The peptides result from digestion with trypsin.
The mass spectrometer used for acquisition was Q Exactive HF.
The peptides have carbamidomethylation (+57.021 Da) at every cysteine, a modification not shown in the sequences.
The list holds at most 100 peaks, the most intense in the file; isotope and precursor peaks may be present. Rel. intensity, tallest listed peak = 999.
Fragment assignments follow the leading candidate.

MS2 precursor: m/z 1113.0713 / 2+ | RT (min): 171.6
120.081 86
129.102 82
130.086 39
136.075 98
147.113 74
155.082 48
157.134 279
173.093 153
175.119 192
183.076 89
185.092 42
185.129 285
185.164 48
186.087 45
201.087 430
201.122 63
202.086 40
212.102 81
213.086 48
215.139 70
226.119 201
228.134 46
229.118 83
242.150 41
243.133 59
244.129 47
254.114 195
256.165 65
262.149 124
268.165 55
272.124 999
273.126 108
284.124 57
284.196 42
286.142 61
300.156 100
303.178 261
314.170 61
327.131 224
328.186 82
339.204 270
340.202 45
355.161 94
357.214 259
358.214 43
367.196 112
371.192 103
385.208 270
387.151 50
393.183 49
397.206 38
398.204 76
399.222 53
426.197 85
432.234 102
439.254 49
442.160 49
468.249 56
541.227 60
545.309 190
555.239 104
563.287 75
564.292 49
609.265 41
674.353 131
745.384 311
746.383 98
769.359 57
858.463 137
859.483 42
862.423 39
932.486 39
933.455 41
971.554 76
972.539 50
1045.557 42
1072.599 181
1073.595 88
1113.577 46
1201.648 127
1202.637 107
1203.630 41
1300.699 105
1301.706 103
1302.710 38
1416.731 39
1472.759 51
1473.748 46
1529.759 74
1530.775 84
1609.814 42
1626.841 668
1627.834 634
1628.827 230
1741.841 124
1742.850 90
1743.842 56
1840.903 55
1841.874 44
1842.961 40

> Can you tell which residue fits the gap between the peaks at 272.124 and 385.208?
The separation is 113.084, consistent with leucine or isoleucine (L/I) at residue mass 113.084.

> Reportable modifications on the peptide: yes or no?
Modifications to report: none.

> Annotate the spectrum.
y1	175.119
y2	303.178
y4	545.309
y5	674.353
y6	745.384
y7	858.463
y8	971.554
y9	1072.599
y10	1201.648
y11	1300.699
y13	1472.759
y14	1529.759
y15	1626.841
y16	1741.841
y17	1840.903
b2	201.087
b3	272.124
b4	385.208
y15-NH3	1609.814
y16-H2O(2+)	862.423
b2-H2O	183.076
b3-H2O	254.114
b4-H2O	367.196
a2	173.093
a3	244.129
a4	357.214
int PG	155.082
int AI-CO	157.134
int DP-CO	185.092
int AI	185.129
int VE-CO	201.122
int PGG	212.102
int DP	213.086
int TL	215.139
int VE	229.118
int EI	243.133
int AAI	256.165
int AIV	284.196
int IAE	314.170
int DPGG	327.131
int IVD	328.186
int IEQ	371.192
int AIVD	399.222
int PGGDV	426.197
int PGGDVE	555.239
b3+i	273.126
a4+i	358.214
y6+i	746.383
y9+i	1073.595
y11+i	1301.706
y11+2i	1302.710
y14+i	1530.775
y15+i	1627.834
y15+2i	1628.827
y16+i	1742.850
y16+2i	1743.842

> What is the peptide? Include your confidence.
EAAIVDPGGDVETLIAEIEQR (confidence 99%)